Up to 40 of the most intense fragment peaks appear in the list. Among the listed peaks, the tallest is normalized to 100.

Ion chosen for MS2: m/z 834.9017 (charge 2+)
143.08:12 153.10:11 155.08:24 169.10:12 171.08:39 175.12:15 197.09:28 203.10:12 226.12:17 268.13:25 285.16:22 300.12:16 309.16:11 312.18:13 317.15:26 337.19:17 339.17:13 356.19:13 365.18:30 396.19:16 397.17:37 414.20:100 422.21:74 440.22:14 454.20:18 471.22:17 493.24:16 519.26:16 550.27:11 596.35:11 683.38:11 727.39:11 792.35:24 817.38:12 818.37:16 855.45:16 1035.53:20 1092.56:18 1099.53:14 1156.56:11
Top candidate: GEAGPTGPM[+15.9949]GAMGPLGPR
Match probability: 0.90
Close rivals: nothing close
PTMs: oxidation on M9
Formula: C69H113N21O23S2
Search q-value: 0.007
From protein: Collagen alpha-2(V) chain (COL5A2, P05997)
Position in protein: 321-338
Species: Homo sapiens
Residues whose order the peaks leave open: G1-T6, P8-M9, G10-A11, G13-P17
What each peak is: 175.12 y1, 550.27 y11(2+), 596.35 y6, 727.39 y7, 855.45 y9, 1035.53 y11-CH4SO, 1092.56 y12-CH4SO, 1099.53 y11, 1156.56 y12

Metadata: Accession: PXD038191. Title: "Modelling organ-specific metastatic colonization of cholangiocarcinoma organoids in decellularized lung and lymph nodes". Sample from Homo sapiens. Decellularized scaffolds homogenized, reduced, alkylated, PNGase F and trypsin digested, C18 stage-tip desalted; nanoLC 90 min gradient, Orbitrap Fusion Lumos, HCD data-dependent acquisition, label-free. The sample: material: decellularized lung tissue. Proteins were cut into peptides with trypsin. Fragmentation: HCD; instrument: Orbitrap Fusion Lumos.